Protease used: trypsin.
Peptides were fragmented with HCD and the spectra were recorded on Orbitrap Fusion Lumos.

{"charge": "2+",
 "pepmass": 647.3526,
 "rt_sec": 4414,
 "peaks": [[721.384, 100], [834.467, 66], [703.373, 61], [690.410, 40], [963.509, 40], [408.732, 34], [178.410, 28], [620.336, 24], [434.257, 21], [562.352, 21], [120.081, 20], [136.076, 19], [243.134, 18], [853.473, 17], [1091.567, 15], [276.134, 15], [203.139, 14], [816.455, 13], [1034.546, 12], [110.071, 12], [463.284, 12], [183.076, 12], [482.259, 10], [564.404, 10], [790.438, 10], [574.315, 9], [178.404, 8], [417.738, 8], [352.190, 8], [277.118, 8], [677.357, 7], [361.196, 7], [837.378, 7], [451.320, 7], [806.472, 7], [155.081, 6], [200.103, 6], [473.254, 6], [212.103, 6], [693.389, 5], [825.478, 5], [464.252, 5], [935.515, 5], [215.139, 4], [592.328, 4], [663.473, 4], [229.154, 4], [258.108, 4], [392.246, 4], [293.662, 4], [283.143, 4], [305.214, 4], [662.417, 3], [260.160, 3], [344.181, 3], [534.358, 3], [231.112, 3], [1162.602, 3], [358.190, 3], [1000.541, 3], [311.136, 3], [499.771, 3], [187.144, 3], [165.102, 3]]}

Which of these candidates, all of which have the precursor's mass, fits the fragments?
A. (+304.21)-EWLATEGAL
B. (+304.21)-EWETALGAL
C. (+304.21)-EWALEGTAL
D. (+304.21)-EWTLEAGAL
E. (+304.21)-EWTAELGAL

D, that is, (+304.21)-EWTLEAGAL. For the b and y ions, the match counts are 7 for A, 7 for B, 5 for C, 10 for D and 8 for E.

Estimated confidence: 99%
Matched peaks: 203.139 [y(2)], 260.160 [y(3)], 434.257 [b(1)], 620.336 [b(2)], 721.384 [b(3)], 834.467 [b(4)], 963.509 [b(5)], 1034.546 [b(6)], 1091.567 [b(7)], 1162.602 [b(8)], 703.373 [b(3)-H2O], 816.455 [b(4)-H2O], 693.389 [a(3)], 806.472 [a(4)], 935.515 [a(5)], 187.144 [int(TL-CO)], 200.103 [int(AGA)], 215.139 [int(TL)], 243.134 [int(LE)], 258.108 [int(EAG)], 344.181 [int(TLE)], 305.214 [whole tag]